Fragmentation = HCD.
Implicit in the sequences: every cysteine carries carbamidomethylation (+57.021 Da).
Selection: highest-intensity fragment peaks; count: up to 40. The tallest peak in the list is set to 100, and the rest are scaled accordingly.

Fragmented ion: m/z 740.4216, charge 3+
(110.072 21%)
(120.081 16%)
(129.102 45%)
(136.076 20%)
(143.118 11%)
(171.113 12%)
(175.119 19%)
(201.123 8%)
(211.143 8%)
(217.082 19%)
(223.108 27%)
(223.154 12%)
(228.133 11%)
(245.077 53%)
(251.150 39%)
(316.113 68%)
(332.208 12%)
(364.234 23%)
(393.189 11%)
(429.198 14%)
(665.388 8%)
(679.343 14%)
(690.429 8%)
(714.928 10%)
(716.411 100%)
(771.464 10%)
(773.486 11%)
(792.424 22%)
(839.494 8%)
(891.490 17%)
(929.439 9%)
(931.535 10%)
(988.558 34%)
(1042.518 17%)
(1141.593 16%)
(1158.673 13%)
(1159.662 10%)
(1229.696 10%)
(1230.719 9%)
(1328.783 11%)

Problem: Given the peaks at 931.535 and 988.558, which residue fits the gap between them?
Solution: Subtraction gives 57.023, which matches the residue mass of glycine (G) (57.021).

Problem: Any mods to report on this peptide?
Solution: Nope.

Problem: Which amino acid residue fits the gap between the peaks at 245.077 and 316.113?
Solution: The difference is 71.036, which corresponds to alanine (A), residue mass 71.037.

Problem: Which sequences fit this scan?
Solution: DEAILHLVVAGLGSKPLISMR (prob. 0.99)

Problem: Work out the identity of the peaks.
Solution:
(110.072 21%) imm. H
(120.081 16%) unknown
(129.102 45%) unknown
(136.076 20%) unknown
(143.118 11%) int. VA-CO
(171.113 12%) int. VA
(175.119 19%) y1
(201.123 8%) int. IS
(211.143 8%) int. PL
(217.082 19%) a2
(223.108 27%) unknown
(223.154 12%) int. LH-CO
(228.133 11%) int. VAG
(245.077 53%) b2
(251.150 39%) int. LH
(316.113 68%) b3
(332.208 12%) unknown
(364.234 23%) int. ILH
(393.189 11%) y3
(429.198 14%) b4
(665.388 8%) unknown
(679.343 14%) b6
(690.429 8%) unknown
(714.928 10%) unknown
(716.411 100%) y6
(771.464 10%) unknown
(773.486 11%) unknown
(792.424 22%) b7
(839.494 8%) y16++
(891.490 17%) b8
(929.439 9%) unknown
(931.535 10%) y8
(988.558 34%) y9
(1042.518 17%) unknown
(1141.593 16%) unknown
(1158.673 13%) y11
(1159.662 10%) unknown
(1229.696 10%) y12
(1230.719 9%) unknown
(1328.783 11%) y13

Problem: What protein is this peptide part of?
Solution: Butyrophilin subfamily 2 member A1 (BTN2A1, Q7KYR7), residues 134 to 154.

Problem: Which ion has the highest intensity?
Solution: m/z 716.411 corresponds to y6, i.e. the last 6 residues (PLISMR), charge 1+.

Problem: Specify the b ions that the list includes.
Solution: b2, b3, b4, b6, b7 and b8.

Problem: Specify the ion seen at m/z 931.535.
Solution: Ion y8 is the peak at m/z 931.535: the last 8 residues (SKPLISMR), charge 1+.